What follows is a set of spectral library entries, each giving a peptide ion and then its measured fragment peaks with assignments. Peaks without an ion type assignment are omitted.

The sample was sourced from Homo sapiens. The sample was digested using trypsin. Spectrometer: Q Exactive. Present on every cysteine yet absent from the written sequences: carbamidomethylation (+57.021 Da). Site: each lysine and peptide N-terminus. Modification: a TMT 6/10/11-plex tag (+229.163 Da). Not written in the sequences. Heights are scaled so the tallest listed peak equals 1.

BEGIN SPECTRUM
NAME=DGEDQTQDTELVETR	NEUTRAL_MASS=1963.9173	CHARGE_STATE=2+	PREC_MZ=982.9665
m/z | INTENSITY | annotation
--- | --- | ---
112.087 | 0.12 | imm R-NH3
158.092 | 0.28 | y1-NH3
175.119 | 0.55 | y1
213.086 | 0.06 | internal-TE-H2O
230.170 | 0.53 | whole tag
231.097 | 0.11 | internal-TE
244.093 | 0.07 | internal-DQ
259.139 | 0.16 | y2-NH3
276.166 | 0.70 | y2
327.129 | 0.08 | internal-DQT-H2O
344.182 | 0.08 | internal-TEL
345.140 | 0.09 | internal-DQT
345.196 | 0.41 | b1
402.218 | 0.15 | b2
503.266 | 0.19 | a3
504.276 | 0.10 | y4
531.260 | 0.25 | b3
617.360 | 0.28 | y5
628.278 | 0.06 | b4-H2O
646.286 | 1.00 | b4
746.351 | 0.10 | a5
774.346 | 0.42 | b5
847.452 | 0.74 | y7
875.392 | 0.18 | b6
962.481 | 0.10 | y8
974.447 | 0.10 | prec-NH3^2+
1003.446 | 0.13 | b7
1118.481 | 0.36 | b8
1191.587 | 0.10 | y10
1219.526 | 0.06 | b9
1302.618 | 0.11 | y11-NH3
1319.647 | 0.22 | y11
1348.568 | 0.17 | b10
1434.667 | 0.12 | y12
1620.737 | 0.30 | y14
END SPECTRUM
Chance of being right: 0.99